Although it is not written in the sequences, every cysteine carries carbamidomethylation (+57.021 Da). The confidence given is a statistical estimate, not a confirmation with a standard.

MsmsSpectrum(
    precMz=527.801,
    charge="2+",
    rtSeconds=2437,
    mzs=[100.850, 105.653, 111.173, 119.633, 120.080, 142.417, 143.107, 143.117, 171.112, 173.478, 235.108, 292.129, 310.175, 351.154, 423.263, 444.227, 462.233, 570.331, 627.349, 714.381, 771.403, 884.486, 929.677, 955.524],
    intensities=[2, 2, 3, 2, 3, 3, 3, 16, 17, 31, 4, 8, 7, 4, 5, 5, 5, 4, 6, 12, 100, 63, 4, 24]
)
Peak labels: 771.403 -> y7; 884.486 -> y8; 955.524 -> y9; 171.112 -> b2; 143.117 -> a2; 714.381 -> y6; 292.129 -> int SGF; 310.175 -> y2; 627.349 -> y5; 423.263 -> y3; 570.331 -> y4; 120.080 -> imm F
Best candidate: VAIGSGFIYK (secure)
Modifications: none; Calculated mass: 1053.5859 Da; Share of listed intensity explained: 80%; Bond coverage: 8 of 9; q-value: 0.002; Neutral mass: 1053.587 Da; Peptide ends: one end was not made by the enzyme; Residues whose order the peaks leave open: Y9-K10

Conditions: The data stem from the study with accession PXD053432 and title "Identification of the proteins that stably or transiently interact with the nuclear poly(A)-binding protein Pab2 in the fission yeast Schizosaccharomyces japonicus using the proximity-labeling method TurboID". The sample derives from Schizosaccharomyces japonicus. Experimental condition: material: vegetative cells; genotype: parental strain (untagged); treatment: no bait (parental control); extract: streptavidin enrichment of biotinylated proteins. Proteolysis: trypsin. The instrument was Orbitrap Fusion, and the fragmentation method was HCD.